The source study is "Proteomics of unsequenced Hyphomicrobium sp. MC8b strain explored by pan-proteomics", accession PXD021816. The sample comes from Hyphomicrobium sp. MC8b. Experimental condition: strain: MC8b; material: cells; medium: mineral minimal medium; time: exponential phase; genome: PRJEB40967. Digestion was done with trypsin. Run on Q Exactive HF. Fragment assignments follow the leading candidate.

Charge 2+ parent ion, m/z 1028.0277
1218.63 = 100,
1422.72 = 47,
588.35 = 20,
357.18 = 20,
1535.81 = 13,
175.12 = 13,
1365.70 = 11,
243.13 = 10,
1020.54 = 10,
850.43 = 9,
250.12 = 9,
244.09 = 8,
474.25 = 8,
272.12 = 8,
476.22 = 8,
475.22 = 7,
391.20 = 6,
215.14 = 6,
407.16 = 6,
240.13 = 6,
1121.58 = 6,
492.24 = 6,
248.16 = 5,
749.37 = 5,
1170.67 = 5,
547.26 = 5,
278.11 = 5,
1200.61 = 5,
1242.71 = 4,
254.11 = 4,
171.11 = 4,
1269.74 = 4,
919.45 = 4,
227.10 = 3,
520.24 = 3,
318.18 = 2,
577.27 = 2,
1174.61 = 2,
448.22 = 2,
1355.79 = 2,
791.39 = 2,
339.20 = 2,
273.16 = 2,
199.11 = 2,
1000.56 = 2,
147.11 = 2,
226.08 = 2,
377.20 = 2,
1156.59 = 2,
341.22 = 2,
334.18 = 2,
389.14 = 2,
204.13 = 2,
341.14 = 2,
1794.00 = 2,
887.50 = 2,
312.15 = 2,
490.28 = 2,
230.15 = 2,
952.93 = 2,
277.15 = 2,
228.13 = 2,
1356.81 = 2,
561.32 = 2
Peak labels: 175.12 y1+ | 377.20 y3+ | 490.28 y4+ | 561.32 y5+ | 749.37 y7+ | 850.43 y8+ | 1020.54 y10+ | 1121.58 y11+ | 1218.63 y12+ | 1365.70 y13+ | 1422.72 y14+ | 1535.81 y15+ | 243.13 b2+ | 357.18 b3+ | 520.24 b4+ | 1200.61 y12-H2O+ | 215.14 a2+ | 492.24 a4+ | 171.11 LG internal | 199.11 PT internal | 226.08 EN-H2O internal | 244.09 EN internal | 250.12 NY-CO internal | 277.15 YL internal | 278.11 NY internal | 318.18 LGF internal | 334.18 YLG internal | 389.14 ENY-H2O internal | 391.20 NYL internal | 407.16 ENY internal
Hits:
* IENYLGFPTGITGMALMAR: 99%
Modified residues: none | Calculated monoisotopic mass: 2054.0329 Da | Intensity explained: 71% | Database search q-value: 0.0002 | Source protein: Thioredoxin reductase (SAMN04488557_1394, A0A1I7N5T9) | Location: 275-293 | Precursor neutral mass: 2054.041 Da